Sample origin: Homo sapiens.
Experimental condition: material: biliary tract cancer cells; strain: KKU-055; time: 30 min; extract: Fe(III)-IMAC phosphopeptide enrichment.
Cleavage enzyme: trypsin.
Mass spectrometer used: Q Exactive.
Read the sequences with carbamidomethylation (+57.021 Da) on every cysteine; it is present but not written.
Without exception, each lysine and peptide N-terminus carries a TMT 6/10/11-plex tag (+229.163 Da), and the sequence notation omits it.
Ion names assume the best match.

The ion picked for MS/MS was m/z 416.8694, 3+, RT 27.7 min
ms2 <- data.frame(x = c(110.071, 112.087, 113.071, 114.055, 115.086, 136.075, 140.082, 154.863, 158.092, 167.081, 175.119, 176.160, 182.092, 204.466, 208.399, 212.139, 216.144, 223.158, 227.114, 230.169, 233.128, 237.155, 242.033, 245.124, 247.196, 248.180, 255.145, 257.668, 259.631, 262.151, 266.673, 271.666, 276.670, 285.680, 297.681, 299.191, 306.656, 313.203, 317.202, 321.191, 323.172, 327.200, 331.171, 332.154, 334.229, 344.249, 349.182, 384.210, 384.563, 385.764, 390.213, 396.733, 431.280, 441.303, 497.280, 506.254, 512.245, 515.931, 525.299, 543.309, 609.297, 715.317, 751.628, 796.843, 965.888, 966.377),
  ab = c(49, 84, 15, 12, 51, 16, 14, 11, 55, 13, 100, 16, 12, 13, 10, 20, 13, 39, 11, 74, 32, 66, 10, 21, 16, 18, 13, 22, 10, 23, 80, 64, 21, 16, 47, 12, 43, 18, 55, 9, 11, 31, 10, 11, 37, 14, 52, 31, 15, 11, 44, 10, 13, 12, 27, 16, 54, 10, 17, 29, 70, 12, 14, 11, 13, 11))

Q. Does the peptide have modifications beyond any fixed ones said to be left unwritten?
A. Yes, it bears phosphorylation on S3.

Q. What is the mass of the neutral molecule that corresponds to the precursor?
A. The neutral mass is 1247.586 Da, from (m/z − 1.00728) × 3.

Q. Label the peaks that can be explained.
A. imm. R-NH3 112.087, imm. Y 136.075, y1-NH3 158.092, y1 175.119, whole tag 230.169, b2^2 237.155, y2-NH3 245.124, y2 262.151, b3-H3PO4^2 271.666, b1 317.202, y3-H2O 331.171, y3-NH3 332.154, y3 349.182, precursor-H3PO4^3 384.210, y4 512.245, y5 609.297

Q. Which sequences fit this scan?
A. SRS[Phospho]PYSSR
Reliability: 0.99
Competing matches: none in contention

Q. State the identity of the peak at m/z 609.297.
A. m/z: 609.297 | Ion: y5 | Description: the last 5 residues (PYSSR), charge 1+

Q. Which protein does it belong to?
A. Cyclin-dependent kinase 13 (CDK13, Q14004), residues 411 to 418.